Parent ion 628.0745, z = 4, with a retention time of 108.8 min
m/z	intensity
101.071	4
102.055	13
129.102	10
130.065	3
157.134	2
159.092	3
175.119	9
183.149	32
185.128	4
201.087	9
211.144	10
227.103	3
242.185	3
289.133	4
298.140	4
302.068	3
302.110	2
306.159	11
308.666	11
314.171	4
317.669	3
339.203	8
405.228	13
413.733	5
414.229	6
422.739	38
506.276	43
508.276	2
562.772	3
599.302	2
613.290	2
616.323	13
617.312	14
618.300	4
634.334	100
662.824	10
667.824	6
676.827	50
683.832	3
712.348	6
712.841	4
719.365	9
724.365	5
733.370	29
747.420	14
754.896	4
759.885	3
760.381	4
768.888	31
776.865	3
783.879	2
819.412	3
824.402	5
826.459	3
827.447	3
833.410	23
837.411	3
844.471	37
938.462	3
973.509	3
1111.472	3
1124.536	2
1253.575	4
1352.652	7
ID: LKDDLDHTWEVLAEPIQTVMR
Confidence: 0.99
Modified residues: none
Chemical formula: C111H177N29O35S
Mass error: +0.3 ppm
Intensity explained: 89%
Backbone bonds with an ion: 15 of 20
Order taken from the database: L1-K2, D3-H7
Fragment assignments: 101.071 = immonium Q, 102.055 = immonium E, 157.134 = int(LA-CO), 159.092 = immonium W, 175.119 = y1, 183.149 = int(PI-CO), 185.128 = int(LA), 201.087 = int(AE), 211.144 = int(PI), 227.103 = int(EP), 242.185 = b2, 289.133 = y2-NH3, 298.140 = int(AEP), 306.159 = y2, 308.666 = y5-H2O^2, 314.171 = int(LAE), 317.669 = y5^2, 339.203 = b3-H2O, 405.228 = y3, 413.733 = y7-H2O^2, 414.229 = y7-NH3^2, 422.739 = y7^2, 506.276 = y4, 562.772 = b9^2, 616.323 = y5-H2O, 617.312 = y5-NH3, 634.334 = y5, 667.824 = b11-H2O^2, 676.827 = b11^2, 724.365 = b12-H2O^2, 733.370 = b12^2, 747.420 = y6, 759.885 = b13-H2O^2, 760.381 = b13-NH3^2, 768.888 = b13^2, 824.402 = b14-H2O^2, 826.459 = y7-H2O, 827.447 = y7-NH3, 833.410 = b14^2, 837.411 = b7, 844.471 = y7, 938.462 = b8, 973.509 = y8, 1124.536 = b9, 1253.575 = b10, 1352.652 = b11

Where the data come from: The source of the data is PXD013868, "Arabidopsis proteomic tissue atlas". The sample analysed here came from Arabidopsis thaliana. Recorded for this sample: strain: Columbia-0; genotype: wild type. The peptides result from digestion with trypsin. Acquisition details: instrument Q Exactive HF, fragmentation HCD.